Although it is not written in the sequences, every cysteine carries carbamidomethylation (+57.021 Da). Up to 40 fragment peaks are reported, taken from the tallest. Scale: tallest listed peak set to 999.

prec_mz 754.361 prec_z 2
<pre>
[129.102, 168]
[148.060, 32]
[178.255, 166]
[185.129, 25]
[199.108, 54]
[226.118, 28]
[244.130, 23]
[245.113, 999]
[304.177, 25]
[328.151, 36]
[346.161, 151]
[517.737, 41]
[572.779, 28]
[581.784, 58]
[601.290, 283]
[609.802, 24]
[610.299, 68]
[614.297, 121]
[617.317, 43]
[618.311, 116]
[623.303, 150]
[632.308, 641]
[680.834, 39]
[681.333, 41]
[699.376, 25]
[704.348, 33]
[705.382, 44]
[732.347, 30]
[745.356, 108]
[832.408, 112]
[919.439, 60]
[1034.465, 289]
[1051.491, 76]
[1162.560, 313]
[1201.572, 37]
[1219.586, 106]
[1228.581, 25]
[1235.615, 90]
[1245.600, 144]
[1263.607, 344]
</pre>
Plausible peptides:
1. FRQGGASQSDKTPE (99%)
Modifications: none
Theoretical neutral mass: 1506.7063 Da
Intensity explained: 74%
Cleavages seen: 9 of 13
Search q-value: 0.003
From protein: Solute carrier family 2, facilitated glucose transporter member 1 (SLC2A1, P11166)
Protein's organism: Homo sapiens
Precursor neutral mass: 1506.707 Da
Termini: one end was not made by the enzyme
Fragment annotation: 245.11 is y2; 632.31 is b12++; 1263.61 is b12; 1162.56 is b11; 1034.47 is b10; 346.16 is y3; 623.30 is b12-H2O++; 1245.60 is b12-H2O; 832.41 is b8; 745.36 is precursor-H2O++; 1235.62 is a12; 919.44 is b9; 581.78 is b11++; 199.11 is internal-TP; 617.32 is b6; 517.74 is b10++; 681.33 is b13++ isotope; 680.83 is b13++; 328.15 is y3-H2O; 704.35 is b7; 148.06 is y1; 572.78 is b11-H2O++; 304.18 is b2; 244.13 is internal-DK

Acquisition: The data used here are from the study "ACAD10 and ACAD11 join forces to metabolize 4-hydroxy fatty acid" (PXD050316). The sample is from Homo sapiens. HA/SBP-tagged ACAD10 affinity-purified from HepG2 lysate with anti-HA or streptavidin beads; S-Trap digestion with trypsin/LysC; nano-LC reversed-phase C18 gradient; Orbitrap Fusion Lumos DDA with HCD, Orbitrap MS1/MS2; Proteome Discoverer Sequest search. Conditions of this sample: material: cell lysate affinity pull-down; extract: anti-HA pull-down. Measured on Orbitrap Fusion Lumos (HCD).